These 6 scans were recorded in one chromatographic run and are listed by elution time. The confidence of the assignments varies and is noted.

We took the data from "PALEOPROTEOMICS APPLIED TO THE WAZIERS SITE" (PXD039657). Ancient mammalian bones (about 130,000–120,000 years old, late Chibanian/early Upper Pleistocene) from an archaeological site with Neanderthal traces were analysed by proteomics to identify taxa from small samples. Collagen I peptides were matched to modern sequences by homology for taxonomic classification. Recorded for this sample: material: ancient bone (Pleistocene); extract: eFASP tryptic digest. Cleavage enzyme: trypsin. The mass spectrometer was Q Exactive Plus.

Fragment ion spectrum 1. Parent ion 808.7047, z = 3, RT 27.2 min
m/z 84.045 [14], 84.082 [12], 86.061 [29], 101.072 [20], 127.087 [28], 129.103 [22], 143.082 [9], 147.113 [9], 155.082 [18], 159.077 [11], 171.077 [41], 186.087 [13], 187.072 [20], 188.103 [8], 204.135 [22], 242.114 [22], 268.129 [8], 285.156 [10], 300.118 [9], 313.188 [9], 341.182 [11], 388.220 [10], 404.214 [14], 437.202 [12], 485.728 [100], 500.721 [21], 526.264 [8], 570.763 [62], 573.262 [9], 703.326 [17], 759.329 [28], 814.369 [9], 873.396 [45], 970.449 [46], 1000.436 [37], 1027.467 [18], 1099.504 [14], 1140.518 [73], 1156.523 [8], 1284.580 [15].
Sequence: GESGNKGEP[Oxidation]GAVGQP[Oxidation]GPP[Oxidation]GPSGEEGK
Estimated confidence: 0.70
What each peak is: y10++ = 485.73 | y12+ = 1140.52 | y12++ = 570.76 | y10+ = 970.45 | y9+ = 873.40 | int(P[Oxidation]G) = 171.08 | b11+ = 1000.44 | b8+ = 759.33 | int(GP-CO) = 127.09 | y1-H2O+ = 129.10 | y2+ = 204.14 | int(QP[Oxidation]) = 242.11 | b11++ = 500.72 | imm(Q) = 101.07 | b2+ = 187.07 | int(GP) = 155.08 | y11+ = 1027.47 | y7+ = 703.33 | b14+ = 1284.58 | b12+ = 1099.50 | imm(E-H2O) = 84.05 | int(GQ) = 186.09 | imm(K-NH3) = 84.08 | y9++ = 437.20 | a2+ = 159.08 | int(P[Oxidation]GAV) = 341.18 | int(VGQ) = 285.16 | int(P[Oxidation]G-CO) = 143.08 | b6+ = 573.26 | int(GEP[Oxidation]) = 300.12 | y1+ = 147.11 | b13+ = 1156.52 | int(P[Oxidation]GP) = 268.13 | int(P[Oxidation]GAVGQ) = 526.26

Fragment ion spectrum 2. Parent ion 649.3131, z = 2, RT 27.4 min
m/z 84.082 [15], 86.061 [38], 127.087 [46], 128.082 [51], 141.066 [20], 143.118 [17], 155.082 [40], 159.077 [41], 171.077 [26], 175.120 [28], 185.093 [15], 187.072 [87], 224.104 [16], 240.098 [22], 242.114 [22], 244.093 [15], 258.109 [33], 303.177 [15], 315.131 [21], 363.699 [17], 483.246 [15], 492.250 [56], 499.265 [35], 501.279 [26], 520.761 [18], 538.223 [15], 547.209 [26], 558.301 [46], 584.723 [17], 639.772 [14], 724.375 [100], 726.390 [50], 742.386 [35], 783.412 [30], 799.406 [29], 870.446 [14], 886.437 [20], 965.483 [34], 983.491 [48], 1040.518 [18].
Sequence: GEAGP[Oxidation]SGPAGPTGAR
Estimated confidence: 0.55
Close rivals: GEAGPSGP[Oxidation]AGPTGAR, probability 0.20
What each peak is under the best match: b2+ = 187.07 | y11++ = 492.25 | y8+ = 726.39 | y11+ = 983.49 | y6+ = 558.30 | int(GP-CO) = 127.09 | a2+ = 159.08 | int(GP) = 155.08 | y11-H2O+ = 965.48 | b3+ = 258.11 | y9+ = 783.41 | y1+ = 175.12 | y5+ = 501.28 | int(GP[Oxidation]) = 171.08 | int(AGP[Oxidation]) = 242.11 | b3-H2O+ = 240.10 | b4+ = 315.13 | y12++ = 520.76 | y12+ = 1040.52 | y8++ = 363.70 | y3+ = 303.18 | y11-H2O++ = 483.25 | y10+ = 870.45

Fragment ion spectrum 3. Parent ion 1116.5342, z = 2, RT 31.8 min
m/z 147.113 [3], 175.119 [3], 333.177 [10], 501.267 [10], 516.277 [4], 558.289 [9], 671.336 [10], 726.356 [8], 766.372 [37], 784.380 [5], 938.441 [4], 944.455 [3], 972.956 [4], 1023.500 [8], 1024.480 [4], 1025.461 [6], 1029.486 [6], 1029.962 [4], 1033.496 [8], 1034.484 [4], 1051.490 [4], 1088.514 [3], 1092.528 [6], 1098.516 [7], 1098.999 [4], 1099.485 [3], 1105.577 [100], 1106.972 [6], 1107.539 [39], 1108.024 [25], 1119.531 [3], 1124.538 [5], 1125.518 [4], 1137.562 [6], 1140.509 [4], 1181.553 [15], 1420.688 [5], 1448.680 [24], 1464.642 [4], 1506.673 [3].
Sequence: GETGPAGRP[Oxidation]GEVGPP[Oxidation]GP[Oxidation]P[Oxidation]GPAGEK
Estimated confidence: 0.70
What each peak is: precursor-H2O++ = 1107.54 | y8-H2O+ = 766.37 | precursor-NH3++ = 1108.02 | b16+ = 1448.68 | b13+ = 1181.55 | y7+ = 671.34 | y5+ = 501.27 | y3+ = 333.18 | y6+ = 558.29 | b8+ = 726.36 | y22++ = 1023.50 | y11-H2O+ = 1033.50 | b11+ = 1025.46 | y8+ = 784.38 | b12+ = 1124.54 | a16+ = 1420.69 | y21++ = 972.96 | y11+ = 1051.49 | y11-NH3+ = 1034.48 | y20++ = 944.46 | y1+ = 147.11

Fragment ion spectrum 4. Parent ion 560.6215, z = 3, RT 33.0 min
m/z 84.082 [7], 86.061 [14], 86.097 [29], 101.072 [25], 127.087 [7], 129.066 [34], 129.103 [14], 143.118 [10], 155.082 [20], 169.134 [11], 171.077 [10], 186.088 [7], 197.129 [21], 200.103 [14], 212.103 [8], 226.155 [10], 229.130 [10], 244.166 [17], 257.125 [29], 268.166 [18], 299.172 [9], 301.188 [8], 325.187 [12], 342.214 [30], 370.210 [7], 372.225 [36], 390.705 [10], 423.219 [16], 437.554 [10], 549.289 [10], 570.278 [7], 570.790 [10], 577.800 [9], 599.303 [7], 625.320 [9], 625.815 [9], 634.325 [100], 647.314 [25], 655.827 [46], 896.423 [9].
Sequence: unidentified

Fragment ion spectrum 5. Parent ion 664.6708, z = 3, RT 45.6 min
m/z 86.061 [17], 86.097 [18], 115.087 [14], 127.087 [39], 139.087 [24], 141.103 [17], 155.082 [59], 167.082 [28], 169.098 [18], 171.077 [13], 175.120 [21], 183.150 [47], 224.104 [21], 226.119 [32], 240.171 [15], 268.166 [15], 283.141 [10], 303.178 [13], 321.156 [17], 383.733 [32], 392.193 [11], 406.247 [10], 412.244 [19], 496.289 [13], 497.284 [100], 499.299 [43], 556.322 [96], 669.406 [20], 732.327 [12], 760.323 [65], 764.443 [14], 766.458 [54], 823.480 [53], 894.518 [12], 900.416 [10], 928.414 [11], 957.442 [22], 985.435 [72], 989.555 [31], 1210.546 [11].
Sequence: none found

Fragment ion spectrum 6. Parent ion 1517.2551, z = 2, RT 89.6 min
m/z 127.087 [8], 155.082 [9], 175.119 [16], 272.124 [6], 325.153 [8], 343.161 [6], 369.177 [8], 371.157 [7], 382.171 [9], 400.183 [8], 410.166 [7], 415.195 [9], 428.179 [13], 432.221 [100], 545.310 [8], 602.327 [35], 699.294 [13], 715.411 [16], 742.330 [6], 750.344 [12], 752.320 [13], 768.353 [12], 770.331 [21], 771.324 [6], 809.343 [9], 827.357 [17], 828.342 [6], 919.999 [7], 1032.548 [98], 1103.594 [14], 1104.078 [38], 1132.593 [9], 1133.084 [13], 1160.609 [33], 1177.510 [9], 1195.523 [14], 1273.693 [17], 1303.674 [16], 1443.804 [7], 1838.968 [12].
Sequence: GPSGEP[Oxidation]GTAGPP[Oxidation]GTP[Oxidation]GPQGLLGAP[Oxidation]GFLGLP[Oxidation]GSR
Estimated confidence: 0.65
What each peak is: y4+ = 432.22 | y10+ = 1032.55 | y23++ = 1104.08 | y6+ = 602.33 | y12+ = 1160.61 | b9+ = 770.33 | b10+ = 827.36 | y13+ = 1273.69 | y7+ = 715.41 | y28++ = 1303.67 | y1+ = 175.12 | y11+ = 1103.59 | b14+ = 1195.52 | b5+ = 428.18 | b8+ = 699.29 | b9-H2O+ = 752.32 | y19+ = 1838.97 | b10-H2O+ = 809.34 | y4-NH3+ = 415.20 | b14-H2O+ = 1177.51 | y24++ = 1132.59 | b2+ = 155.08 | int(PP[Oxidation]GT) = 369.18 | a2+ = 127.09 | int(GPP[Oxidation]G) = 325.15 | y5+ = 545.31 | a5+ = 400.18 | y15+ = 1443.80 | y19++ = 920.00 | b5-H2O+ = 410.17 | int(PSGE) = 371.16 | int(P[Oxidation]GTA) = 343.16 | int(P[Oxidation]GT) = 272.12